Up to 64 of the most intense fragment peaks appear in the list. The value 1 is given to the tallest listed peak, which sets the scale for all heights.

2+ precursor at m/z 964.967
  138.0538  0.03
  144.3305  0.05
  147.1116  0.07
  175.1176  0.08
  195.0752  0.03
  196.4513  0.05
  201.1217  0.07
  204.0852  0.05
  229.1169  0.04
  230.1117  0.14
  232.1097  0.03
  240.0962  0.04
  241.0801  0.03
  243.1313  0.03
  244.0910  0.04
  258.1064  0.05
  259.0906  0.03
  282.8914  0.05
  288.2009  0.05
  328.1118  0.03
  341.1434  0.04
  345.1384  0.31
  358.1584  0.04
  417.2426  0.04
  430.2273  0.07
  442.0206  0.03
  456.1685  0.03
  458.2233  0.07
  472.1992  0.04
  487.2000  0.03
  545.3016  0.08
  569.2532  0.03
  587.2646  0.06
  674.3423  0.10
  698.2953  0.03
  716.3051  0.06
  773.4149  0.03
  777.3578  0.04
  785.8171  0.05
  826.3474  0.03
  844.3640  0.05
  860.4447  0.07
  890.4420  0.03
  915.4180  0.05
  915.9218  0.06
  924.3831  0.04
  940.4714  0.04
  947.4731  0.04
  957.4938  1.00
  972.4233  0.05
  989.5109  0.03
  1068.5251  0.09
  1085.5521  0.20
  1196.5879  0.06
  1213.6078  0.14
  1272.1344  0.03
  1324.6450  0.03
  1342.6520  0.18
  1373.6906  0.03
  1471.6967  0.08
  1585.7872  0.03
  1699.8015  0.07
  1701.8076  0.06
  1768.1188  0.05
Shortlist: {"TQDLEEQQPSVEQELR": "99%"}
Share of listed intensity explained: 78%; Bond coverage: 14 of 15; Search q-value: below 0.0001; Source protein: Mical-like 2b (micall2b, A0A671TH46); Species: Sparus aurata; Residues the ladder does not order: T1-Q2
Peak assignments:
- y8, 957.49
- b3, 345.14
- y9, 1085.55
- y11, 1342.65
- b2, 230.11
- y10, 1213.61
- y5, 674.34
- y9-17, 1068.53
- y1, 175.12
- y12, 1471.70
- y4, 545.30
- internal-DL-28, 201.12
- b4, 458.22
- y14, 1699.80
- a4, 430.23
- y7, 860.44
- b6, 716.31
- y10-17, 1196.59
- b5, 587.26
- y2, 288.20
- b8, 972.42
- b7, 844.36
- internal-EQ, 258.11
- internal-DL, 229.12
- internal-QD, 244.09
- internal-DLE, 358.16
- internal-EQ-18, 240.10
- y8-17, 940.47
- y3, 417.24
- b5-18, 569.25
- y6, 773.41
- internal-EE-18, 241.08
- b6-18, 698.30
- b3-17, 328.11
- internal-LE, 243.13
- internal-DLEE, 487.20
- b7-18, 826.35
- y11-18, 1324.65
- internal-EE, 259.09

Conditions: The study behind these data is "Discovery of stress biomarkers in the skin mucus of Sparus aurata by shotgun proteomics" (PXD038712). Sample source (organism): Sparus aurata. The digest was prepared with trypsin. The mass spectrometer used for acquisition was Q Exactive.